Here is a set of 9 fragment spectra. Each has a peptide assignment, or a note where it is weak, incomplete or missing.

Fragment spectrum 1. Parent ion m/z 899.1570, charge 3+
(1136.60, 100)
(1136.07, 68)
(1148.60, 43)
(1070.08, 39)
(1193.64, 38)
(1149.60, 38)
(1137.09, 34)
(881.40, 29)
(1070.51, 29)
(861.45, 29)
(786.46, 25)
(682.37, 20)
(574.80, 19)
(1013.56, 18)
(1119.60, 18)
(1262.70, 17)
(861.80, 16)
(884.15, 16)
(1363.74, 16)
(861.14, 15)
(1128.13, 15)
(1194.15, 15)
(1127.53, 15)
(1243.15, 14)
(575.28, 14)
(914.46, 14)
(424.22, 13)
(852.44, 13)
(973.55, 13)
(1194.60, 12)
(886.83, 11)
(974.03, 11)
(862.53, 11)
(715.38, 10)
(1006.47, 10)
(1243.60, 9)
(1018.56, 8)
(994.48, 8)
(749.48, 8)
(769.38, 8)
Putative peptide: LPVNPDLLEQLVTNPHQALENIAR with an M+1 precursor
Conf.: strong
Bond coverage: 12 of 23 | From protein: Pimeloyl-ACP methyl ester carboxylesterase (SAMN00768000_0530, A0A1W1W7R6)
Fragment assignments:
(1136.60, 100) (y20^2+)
(1136.07, 68) (?)
(1148.60, 43) (y10)
(1070.08, 39) (?)
(1193.64, 38) (?)
(1149.60, 38) (y10 isotope)
(1137.09, 34) (?)
(881.40, 29) (?)
(1070.51, 29) (?)
(861.45, 29) (y23^3+)
(786.46, 25) (y7)
(682.37, 20) (y12^2+)
(574.80, 19) (y10^2+)
(1013.56, 18) (?)
(1119.60, 18) (b10)
(1262.70, 17) (y11)
(861.80, 16) (?)
(884.15, 16) (?)
(1363.74, 16) (y12)
(861.14, 15) (?)
(1128.13, 15) (?)
(1194.15, 15) (?)
(1127.53, 15) (?)
(1243.15, 14) (y22^2+)
(575.28, 14) (?)
(914.46, 14) (y8)
(424.22, 13) (b4)
(852.44, 13) (y15^2+)
(973.55, 13) (y17^2+ or b9-18)
(1194.60, 12) (?)
(886.83, 11) (?)
(974.03, 11) (?)
(862.53, 11) (?)
(715.38, 10) (y6)
(1006.47, 10) (?)
(1243.60, 9) (?)
(1018.56, 8) (?)
(994.48, 8) (?)
(749.48, 8) (b7)
(769.38, 8) (y7-17)

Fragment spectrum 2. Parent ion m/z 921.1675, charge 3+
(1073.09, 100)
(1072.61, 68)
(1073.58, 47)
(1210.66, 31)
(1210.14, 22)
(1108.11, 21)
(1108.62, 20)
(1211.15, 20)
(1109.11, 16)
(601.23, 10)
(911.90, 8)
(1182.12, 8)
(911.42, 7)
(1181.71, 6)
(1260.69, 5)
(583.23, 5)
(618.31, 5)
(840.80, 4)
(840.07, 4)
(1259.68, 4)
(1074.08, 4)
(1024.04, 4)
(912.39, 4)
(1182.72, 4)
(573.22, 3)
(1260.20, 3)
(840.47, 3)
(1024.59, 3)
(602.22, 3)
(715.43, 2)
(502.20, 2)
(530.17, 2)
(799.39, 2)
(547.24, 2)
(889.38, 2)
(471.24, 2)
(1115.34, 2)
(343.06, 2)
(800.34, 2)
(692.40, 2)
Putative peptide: NEVGFAPPPVQGGKPTASLGGDVLVINK
Conf.: strong
Bond coverage: 6 of 27 | From protein: Carbohydrate ABC transporter substrate-binding protein, CUT1 family (SAMN00768000_1446, A0A1W1WCN4)
Fragment assignments:
(1073.09, 100) (y22^2+)
(1072.61, 68) (?)
(1073.58, 47) (?)
(1210.66, 31) (y25^2+)
(1210.14, 22) (?)
(1108.11, 21) (y23^2+)
(1108.62, 20) (?)
(1211.15, 20) (?)
(1109.11, 16) (?)
(601.23, 10) (b6-17)
(911.90, 8) (?)
(1182.12, 8) (?)
(911.42, 7) (?)
(1181.71, 6) (y24^2+)
(1260.69, 5) (?)
(583.23, 5) (?)
(618.31, 5) (b6)
(840.80, 4) (?)
(840.07, 4) (?)
(1259.68, 4) (y26^2+)
(1074.08, 4) (?)
(1024.04, 4) (y21^2+)
(912.39, 4) (?)
(1182.72, 4) (?)
(573.22, 3) (?)
(1260.20, 3) (?)
(840.47, 3) (?)
(1024.59, 3) (?)
(602.22, 3) (b6-17 isotope)
(715.43, 2) (b7)
(502.20, 2) (?)
(530.17, 2) (b5-17)
(799.39, 2) (?)
(547.24, 2) (b5)
(889.38, 2) (?)
(471.24, 2) (?)
(1115.34, 2) (?)
(343.06, 2) (b3)
(800.34, 2) (?)
(692.40, 2) (?)

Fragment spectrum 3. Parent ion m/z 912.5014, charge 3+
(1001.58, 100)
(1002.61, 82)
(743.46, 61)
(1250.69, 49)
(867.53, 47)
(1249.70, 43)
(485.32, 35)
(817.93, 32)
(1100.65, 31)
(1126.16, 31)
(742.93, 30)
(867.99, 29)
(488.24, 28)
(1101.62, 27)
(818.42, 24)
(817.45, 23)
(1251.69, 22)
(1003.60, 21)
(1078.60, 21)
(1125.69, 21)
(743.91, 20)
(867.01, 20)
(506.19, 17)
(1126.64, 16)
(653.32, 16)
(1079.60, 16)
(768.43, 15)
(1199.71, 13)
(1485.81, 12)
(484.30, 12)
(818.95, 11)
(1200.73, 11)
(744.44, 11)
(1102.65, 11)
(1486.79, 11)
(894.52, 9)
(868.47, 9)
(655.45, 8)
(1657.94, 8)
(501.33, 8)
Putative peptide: VVAPAYVAAALAFNQGIYPYGIPNVR with an M+1 precursor
Conf.: weak
Fragment assignments:
(1001.58, 100) (?)
(1002.61, 82) (?)
(743.46, 61) (a8 or b15^2+)
(1250.69, 49) (?)
(867.53, 47) (?)
(1249.70, 43) (?)
(485.32, 35) (y4)
(817.93, 32) (?)
(1100.65, 31) (?)
(1126.16, 31) (?)
(742.93, 30) (?)
(867.99, 29) (?)
(488.24, 28) (?)
(1101.62, 27) (?)
(818.42, 24) (y7)
(817.45, 23) (?)
(1251.69, 22) (?)
(1003.60, 21) (?)
(1078.60, 21) (y9)
(1125.69, 21) (b22^2+)
(743.91, 20) (?)
(867.01, 20) (?)
(506.19, 17) (?)
(1126.64, 16) (?)
(653.32, 16) (?)
(1079.60, 16) (?)
(768.43, 15) (?)
(1199.71, 13) (?)
(1485.81, 12) (?)
(484.30, 12) (?)
(818.95, 11) (?)
(1200.73, 11) (?)
(744.44, 11) (?)
(1102.65, 11) (?)
(1486.79, 11) (?)
(894.52, 9) (?)
(868.47, 9) (?)
(655.45, 8) (y6)
(1657.94, 8) (?)
(501.33, 8) (?)

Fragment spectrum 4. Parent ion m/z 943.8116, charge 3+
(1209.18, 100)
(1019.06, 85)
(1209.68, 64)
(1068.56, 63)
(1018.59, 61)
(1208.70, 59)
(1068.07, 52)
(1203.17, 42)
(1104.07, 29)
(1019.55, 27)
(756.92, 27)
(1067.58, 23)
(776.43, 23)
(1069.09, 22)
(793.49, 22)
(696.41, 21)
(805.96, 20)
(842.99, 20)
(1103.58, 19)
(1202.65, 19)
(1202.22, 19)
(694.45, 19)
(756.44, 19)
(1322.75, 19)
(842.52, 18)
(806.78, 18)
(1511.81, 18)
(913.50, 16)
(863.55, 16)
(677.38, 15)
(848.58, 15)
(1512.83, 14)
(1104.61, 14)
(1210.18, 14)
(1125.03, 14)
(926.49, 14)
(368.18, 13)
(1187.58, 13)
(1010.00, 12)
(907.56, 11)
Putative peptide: ALGGN(+0.98)PLAVFYDVPSSLDVHTMQGIAR
Conf.: very weak
Lower-ranked matches: ALGGNPLAVFYDVPSSLDVHTMQ(+0.98)GIAR (very weak); ALGGNPLAVFYDVPSSLDVHTMQGIAR with an M+1 precursor (very weak)
Fragment assignments for the leading candidate:
(1209.18, 100) (?)
(1019.06, 85) (?)
(1209.68, 64) (?)
(1068.56, 63) (?)
(1018.59, 61) (y18^2+)
(1208.70, 59) (y22^2+)
(1068.07, 52) (y19^2+)
(1203.17, 42) (?)
(1104.07, 29) (?)
(1019.55, 27) (?)
(756.92, 27) (?)
(1067.58, 23) (?)
(776.43, 23) (y7)
(1069.09, 22) (?)
(793.49, 22) (?)
(696.41, 21) (?)
(805.96, 20) (y15^2+)
(842.99, 20) (b17-18^2+)
(1103.58, 19) (y20^2+)
(1202.65, 19) (b12-17)
(1202.22, 19) (?)
(694.45, 19) (?)
(756.44, 19) (y14^2+)
(1322.75, 19) (?)
(842.52, 18) (?)
(806.78, 18) (?)
(1511.81, 18) (y14)
(913.50, 16) (y8)
(863.55, 16) (y16^2+ or y24^3+)
(677.38, 15) (b8-18)
(848.58, 15) (?)
(1512.83, 14) (y14 isotope)
(1104.61, 14) (?)
(1210.18, 14) (?)
(1125.03, 14) (?)
(926.49, 14) (?)
(368.18, 13) (?)
(1187.58, 13) (?)
(1010.00, 12) (?)
(907.56, 11) (?)

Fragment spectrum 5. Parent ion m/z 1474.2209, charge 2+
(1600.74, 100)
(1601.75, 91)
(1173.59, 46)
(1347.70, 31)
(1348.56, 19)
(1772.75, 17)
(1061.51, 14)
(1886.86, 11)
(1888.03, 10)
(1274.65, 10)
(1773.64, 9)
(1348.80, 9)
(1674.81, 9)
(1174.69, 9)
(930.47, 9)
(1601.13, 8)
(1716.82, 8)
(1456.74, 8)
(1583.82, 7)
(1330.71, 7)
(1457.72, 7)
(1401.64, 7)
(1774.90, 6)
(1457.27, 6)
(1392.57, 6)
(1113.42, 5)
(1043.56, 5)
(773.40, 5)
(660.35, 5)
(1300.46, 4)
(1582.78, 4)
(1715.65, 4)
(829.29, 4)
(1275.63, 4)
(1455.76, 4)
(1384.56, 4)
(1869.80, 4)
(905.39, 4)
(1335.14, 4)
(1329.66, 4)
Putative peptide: LGTFILGDMLNGDPN(+0.98)NTPTSDLWDIVK
Conf.: weak
Lower-ranked matches: LGTFILGDMLNGDPNN(+0.98)TPTSDLWDIVK (weak)
The peaks do not settle the modification site.
From protein: Sulfocyanin (SoxE) domain-containing protein (SAMN00768000_1511, A0A1W1WDD0)
Fragment assignments for the leading candidate:
(1600.74, 100) (y14)
(1601.75, 91) (?)
(1173.59, 46) (y10)
(1347.70, 31) (b13)
(1348.56, 19) (b13 isotope)
(1772.75, 17) (y16)
(1061.51, 14) (b10)
(1886.86, 11) (y17)
(1888.03, 10) (y17 isotope)
(1274.65, 10) (y11)
(1773.64, 9) (y16 isotope)
(1348.80, 9) (?)
(1674.81, 9) (?)
(1174.69, 9) (y10 isotope)
(930.47, 9) (b9-18)
(1601.13, 8) (?)
(1716.82, 8) (?)
(1456.74, 8) (?)
(1583.82, 7) (y14-17)
(1330.71, 7) (b13-17)
(1457.72, 7) (?)
(1401.64, 7) (?)
(1774.90, 6) (b17)
(1457.27, 6) (?)
(1392.57, 6) (?)
(1113.42, 5) (?)
(1043.56, 5) (b10-18)
(773.40, 5) (y6)
(660.35, 5) (y5)
(1300.46, 4) (?)
(1582.78, 4) (y14-18)
(1715.65, 4) (y15)
(829.29, 4) (?)
(1275.63, 4) (y11 isotope)
(1455.76, 4) (?)
(1384.56, 4) (?)
(1869.80, 4) (y17-17)
(905.39, 4) (?)
(1335.14, 4) (?)
(1329.66, 4) (b13-18)

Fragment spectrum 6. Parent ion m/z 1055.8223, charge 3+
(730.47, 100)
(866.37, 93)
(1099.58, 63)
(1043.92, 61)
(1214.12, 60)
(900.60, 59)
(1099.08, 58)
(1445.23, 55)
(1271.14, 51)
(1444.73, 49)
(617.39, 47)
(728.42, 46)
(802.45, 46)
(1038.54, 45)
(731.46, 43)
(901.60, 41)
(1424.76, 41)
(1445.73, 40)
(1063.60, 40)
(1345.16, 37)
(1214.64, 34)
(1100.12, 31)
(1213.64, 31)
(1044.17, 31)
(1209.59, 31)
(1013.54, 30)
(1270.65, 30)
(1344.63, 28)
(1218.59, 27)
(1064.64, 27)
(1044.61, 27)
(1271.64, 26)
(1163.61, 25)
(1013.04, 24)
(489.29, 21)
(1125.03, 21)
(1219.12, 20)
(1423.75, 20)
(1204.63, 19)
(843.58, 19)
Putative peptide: FESNFNTQ(+0.98)ATNRN(+0.98)TDGSTDYGILQINSR
Conf.: very weak
Lower-ranked matches: FESNFNTQATN(+0.98)RN(+0.98)TDGSTDYGILQINSR (very weak); FESNFNTQ(+0.98)ATN(+0.98)RNTDGSTDYGILQINSR (very weak)
The peaks do not settle the modification site.
Fragment assignments for the leading candidate:
(730.47, 100) (y6)
(866.37, 93) (?)
(1099.58, 63) (?)
(1043.92, 61) (?)
(1214.12, 60) (y22^2+)
(900.60, 59) (y8)
(1099.08, 58) (y20^2+)
(1445.23, 55) (y26^2+)
(1271.14, 51) (y23^2+)
(1444.73, 49) (?)
(617.39, 47) (y5)
(728.42, 46) (?)
(802.45, 46) (?)
(1038.54, 45) (?)
(731.46, 43) (y6 isotope)
(901.60, 41) (y8 isotope)
(1424.76, 41) (?)
(1445.73, 40) (?)
(1063.60, 40) (y9)
(1345.16, 37) (?)
(1214.64, 34) (?)
(1100.12, 31) (?)
(1213.64, 31) (?)
(1044.17, 31) (?)
(1209.59, 31) (?)
(1013.54, 30) (?)
(1270.65, 30) (?)
(1344.63, 28) (y24^2+)
(1218.59, 27) (b22^2+)
(1064.64, 27) (y9 isotope)
(1044.61, 27) (?)
(1271.64, 26) (?)
(1163.61, 25) (y21^2+)
(1013.04, 24) (y18^2+)
(489.29, 21) (y4)
(1125.03, 21) (?)
(1219.12, 20) (?)
(1423.75, 20) (y13)
(1204.63, 19) (?)
(843.58, 19) (y7)

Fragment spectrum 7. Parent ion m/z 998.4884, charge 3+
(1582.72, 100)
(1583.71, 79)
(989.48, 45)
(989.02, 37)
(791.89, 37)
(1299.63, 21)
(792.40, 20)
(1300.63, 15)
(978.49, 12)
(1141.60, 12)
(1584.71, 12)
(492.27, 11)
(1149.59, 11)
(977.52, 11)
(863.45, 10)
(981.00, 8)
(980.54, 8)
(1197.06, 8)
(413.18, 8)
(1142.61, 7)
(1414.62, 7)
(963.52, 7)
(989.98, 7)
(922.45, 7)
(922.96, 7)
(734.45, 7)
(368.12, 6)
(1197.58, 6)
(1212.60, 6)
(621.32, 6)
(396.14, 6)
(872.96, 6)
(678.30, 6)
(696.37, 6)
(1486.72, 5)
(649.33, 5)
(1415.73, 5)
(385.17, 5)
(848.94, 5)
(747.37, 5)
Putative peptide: LAHDMALQSPHIIADMVDASEFPDLAGK with an M+1 precursor
Conf.: weak
Lower-ranked matches: LAHDMALQ(+0.98)SPHIIADMVDASEFPDLAGK (very weak)
The extra dalton could be deamidation or an isotope peak.
Fragment assignments for the leading candidate:
(1582.72, 100) (?)
(1583.71, 79) (?)
(989.48, 45) (?)
(989.02, 37) (?)
(791.89, 37) (?)
(1299.63, 21) (?)
(792.40, 20) (?)
(1300.63, 15) (?)
(978.49, 12) (?)
(1141.60, 12) (?)
(1584.71, 12) (?)
(492.27, 11) (?)
(1149.59, 11) (y11)
(977.52, 11) (?)
(863.45, 10) (?)
(981.00, 8) (?)
(980.54, 8) (?)
(1197.06, 8) (b22^2+)
(413.18, 8) (?)
(1142.61, 7) (?)
(1414.62, 7) (b27-18^2+)
(963.52, 7) (y9)
(989.98, 7) (?)
(922.45, 7) (b17^2+)
(922.96, 7) (?)
(734.45, 7) (b7-18)
(368.12, 6) (?)
(1197.58, 6) (?)
(1212.60, 6) (?)
(621.32, 6) (b6-18)
(396.14, 6) (?)
(872.96, 6) (b16^2+)
(678.30, 6) (?)
(696.37, 6) (?)
(1486.72, 5) (?)
(649.33, 5) (?)
(1415.73, 5) (?)
(385.17, 5) (?)
(848.94, 5) (?)
(747.37, 5) (y7)

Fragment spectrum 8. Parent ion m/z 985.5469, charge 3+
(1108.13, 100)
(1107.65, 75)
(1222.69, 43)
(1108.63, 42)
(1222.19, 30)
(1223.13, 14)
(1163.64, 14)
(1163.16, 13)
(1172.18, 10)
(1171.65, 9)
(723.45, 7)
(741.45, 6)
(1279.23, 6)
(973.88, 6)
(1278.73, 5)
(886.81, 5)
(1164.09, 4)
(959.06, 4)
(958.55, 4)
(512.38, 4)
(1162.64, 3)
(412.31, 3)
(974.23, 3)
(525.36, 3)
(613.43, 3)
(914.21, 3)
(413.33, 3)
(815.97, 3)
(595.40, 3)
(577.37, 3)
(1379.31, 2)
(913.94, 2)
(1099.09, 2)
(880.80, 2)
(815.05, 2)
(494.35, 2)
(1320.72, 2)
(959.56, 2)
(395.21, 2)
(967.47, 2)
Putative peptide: VVVTLTQPSNPQWFLHNGLGQILPAPK
Conf.: strong
Bond coverage: 8 of 26 | From protein: Peptide/nickel transport system substrate-binding protein (SAMN00768000_2857, A0A1W1WJM8)
Fragment assignments:
(1108.13, 100) (?)
(1107.65, 75) (y11)
(1222.69, 43) (?)
(1108.63, 42) (?)
(1222.19, 30) (y22^2+)
(1223.13, 14) (?)
(1163.64, 14) (?)
(1163.16, 13) (?)
(1172.18, 10) (?)
(1171.65, 9) (y21^2+)
(723.45, 7) (b7-18)
(741.45, 6) (b7)
(1279.23, 6) (?)
(973.88, 6) (?)
(1278.73, 5) (y23^2+)
(886.81, 5) (?)
(1164.09, 4) (?)
(959.06, 4) (?)
(958.55, 4) (y17^2+)
(512.38, 4) (b5)
(1162.64, 3) (y21-18^2+)
(412.31, 3) (y4)
(974.23, 3) (?)
(525.36, 3) (y5)
(613.43, 3) (b6)
(914.21, 3) (?)
(413.33, 3) (?)
(815.97, 3) (?)
(595.40, 3) (b6-18)
(577.37, 3) (?)
(1379.31, 2) (?)
(913.94, 2) (?)
(1099.09, 2) (?)
(880.80, 2) (?)
(815.05, 2) (?)
(494.35, 2) (b5-18)
(1320.72, 2) (?)
(959.56, 2) (?)
(395.21, 2) (?)
(967.47, 2) (?)

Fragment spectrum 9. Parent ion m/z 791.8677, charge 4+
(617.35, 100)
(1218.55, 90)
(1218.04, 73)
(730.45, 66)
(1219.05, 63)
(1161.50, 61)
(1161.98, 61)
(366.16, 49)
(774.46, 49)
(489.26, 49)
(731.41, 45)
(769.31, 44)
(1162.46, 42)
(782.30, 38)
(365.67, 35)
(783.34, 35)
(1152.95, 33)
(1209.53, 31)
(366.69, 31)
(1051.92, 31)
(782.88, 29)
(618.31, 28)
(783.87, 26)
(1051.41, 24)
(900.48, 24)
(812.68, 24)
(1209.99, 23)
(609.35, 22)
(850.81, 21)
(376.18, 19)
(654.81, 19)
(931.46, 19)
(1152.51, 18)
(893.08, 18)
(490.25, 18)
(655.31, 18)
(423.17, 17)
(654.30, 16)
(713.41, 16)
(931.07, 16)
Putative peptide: FESN(+0.98)FNTQATNRNTDGSTDYGILQINSR
Conf.: weak
Lower-ranked matches: FESNFN(+0.98)TQATNRNTDGSTDYGILQINSR (very weak); FESNFNTQ(+0.98)ATNRNTDGSTDYGILQINSR (very weak); FESNFNTQATNRN(+0.98)TDGSTDYGILQINSR (very weak)
The peaks do not settle the modification site.
Fragment assignments for the leading candidate:
(617.35, 100) (y5)
(1218.55, 90) (?)
(1218.04, 73) (b22^2+)
(730.45, 66) (y6)
(1219.05, 63) (?)
(1161.50, 61) (b21^2+)
(1161.98, 61) (?)
(366.16, 49) (?)
(774.46, 49) (?)
(489.26, 49) (y4)
(731.41, 45) (?)
(769.31, 44) (?)
(1162.46, 42) (?)
(782.30, 38) (?)
(365.67, 35) (y6^2+)
(783.34, 35) (?)
(1152.95, 33) (?)
(1209.53, 31) (?)
(366.69, 31) (?)
(1051.92, 31) (b19^2+)
(782.88, 29) (?)
(618.31, 28) (y5 isotope)
(783.87, 26) (?)
(1051.41, 24) (?)
(900.48, 24) (y8)
(812.68, 24) (?)
(1209.99, 23) (?)
(609.35, 22) (b5-17)
(850.81, 21) (?)
(376.18, 19) (y3)
(654.81, 19) (?)
(931.46, 19) (?)
(1152.51, 18) (b21-18^2+)
(893.08, 18) (?)
(490.25, 18) (y4 isotope)
(655.31, 18) (?)
(423.17, 17) (?)
(654.30, 16) (?)
(713.41, 16) (y6-17)
(931.07, 16) (?)

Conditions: Material from Sulfobacillus thermosulfidooxidans was analysed. The digesting enzyme was trypsin. Tandem mass spectra were obtained on LTQ Orbitrap Elite. MS2 resolution: low (0.5 m/z tolerance).